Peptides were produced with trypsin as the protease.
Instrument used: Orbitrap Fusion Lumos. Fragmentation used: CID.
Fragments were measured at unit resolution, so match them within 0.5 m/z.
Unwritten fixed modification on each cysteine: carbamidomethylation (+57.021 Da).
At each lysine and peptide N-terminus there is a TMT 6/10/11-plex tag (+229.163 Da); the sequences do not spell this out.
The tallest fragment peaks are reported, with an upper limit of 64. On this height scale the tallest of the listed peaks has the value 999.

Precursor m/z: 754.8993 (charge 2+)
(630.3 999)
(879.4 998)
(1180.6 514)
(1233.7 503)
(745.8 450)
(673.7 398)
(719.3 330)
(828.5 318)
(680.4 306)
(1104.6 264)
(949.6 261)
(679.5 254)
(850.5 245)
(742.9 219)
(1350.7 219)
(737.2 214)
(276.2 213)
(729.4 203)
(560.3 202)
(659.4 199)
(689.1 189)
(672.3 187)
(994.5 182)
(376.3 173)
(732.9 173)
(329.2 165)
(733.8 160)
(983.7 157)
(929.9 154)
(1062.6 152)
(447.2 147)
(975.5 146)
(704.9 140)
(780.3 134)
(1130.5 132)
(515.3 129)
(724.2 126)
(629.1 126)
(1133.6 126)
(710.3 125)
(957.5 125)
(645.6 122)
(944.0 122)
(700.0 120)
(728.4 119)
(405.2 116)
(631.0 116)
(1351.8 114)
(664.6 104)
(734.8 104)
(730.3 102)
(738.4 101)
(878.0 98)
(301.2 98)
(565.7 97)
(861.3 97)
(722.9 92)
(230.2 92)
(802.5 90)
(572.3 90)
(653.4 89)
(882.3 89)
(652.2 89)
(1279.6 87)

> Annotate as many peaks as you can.
y2 +TR 276.2 | y3 +E 405.2 | y6 +VFE 780.3 | y7 +V 879.4 | y8 +D 994.5 | y9 +W 1180.6 | b1 +V 329.2 | b2 +W 515.3 | b3 +D 630.3 | b4 +V 729.4 | b5 +V 828.5 | b6 +F 975.5 | b7 +E 1104.6 | b8 +E 1233.7 | b6-H2O 957.5 | a1 301.2 | prec-H2O^2 745.8 | b4 13C 730.3

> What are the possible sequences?
1. VWDVVFEETR (confidence 0.99)

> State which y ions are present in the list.
y2, y3, y6, y7, y8 and y9.

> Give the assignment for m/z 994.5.
The ion observed at m/z 994.5 is y8. It represents the last 8 residues (DVVFEETR), charge 1+.

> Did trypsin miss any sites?
No.

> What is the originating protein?
WD repeat domain 4 (Wdr4, D4A0Q3), residues 337 to 346 (other genes whose proteins hold it: 1).